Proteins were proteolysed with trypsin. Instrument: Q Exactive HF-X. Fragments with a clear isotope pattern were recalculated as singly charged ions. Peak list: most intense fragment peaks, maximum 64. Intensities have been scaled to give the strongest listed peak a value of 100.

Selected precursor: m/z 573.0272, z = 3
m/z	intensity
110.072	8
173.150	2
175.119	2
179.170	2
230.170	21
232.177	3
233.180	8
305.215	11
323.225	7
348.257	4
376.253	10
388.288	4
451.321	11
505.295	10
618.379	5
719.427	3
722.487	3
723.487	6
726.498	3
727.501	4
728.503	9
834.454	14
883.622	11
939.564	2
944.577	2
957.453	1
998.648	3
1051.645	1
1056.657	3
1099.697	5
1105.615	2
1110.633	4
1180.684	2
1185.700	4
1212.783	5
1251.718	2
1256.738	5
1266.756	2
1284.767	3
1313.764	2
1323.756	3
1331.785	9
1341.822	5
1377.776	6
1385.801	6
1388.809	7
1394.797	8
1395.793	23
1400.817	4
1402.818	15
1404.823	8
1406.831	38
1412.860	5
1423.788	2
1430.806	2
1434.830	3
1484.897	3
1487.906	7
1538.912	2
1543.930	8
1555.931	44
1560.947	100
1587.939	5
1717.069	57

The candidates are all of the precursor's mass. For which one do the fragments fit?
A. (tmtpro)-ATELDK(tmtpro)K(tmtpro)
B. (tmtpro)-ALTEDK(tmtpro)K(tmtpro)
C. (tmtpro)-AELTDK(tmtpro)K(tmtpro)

Pick C, (tmtpro)-AELTDK(tmtpro)K(tmtpro). The matched b and y ions number 8 for A, 8 for B and 12 for C.

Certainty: 99%
Peaks accounted for:
| m/z | ion |
|---|---|
| 451.321 | y(1) |
| 883.622 | y(2) |
| 998.648 | y(3) |
| 1099.697 | y(4) |
| 1212.783 | y(5) |
| 1341.822 | y(6) |
| 376.253 | b(1) |
| 505.295 | b(2) |
| 618.379 | b(3) |
| 719.427 | b(4) |
| 834.454 | b(5) |
| 1266.756 | b(6) |
| 348.257 | a(1) |
| 1717.069 | precursor |
| 305.215 | tag ion |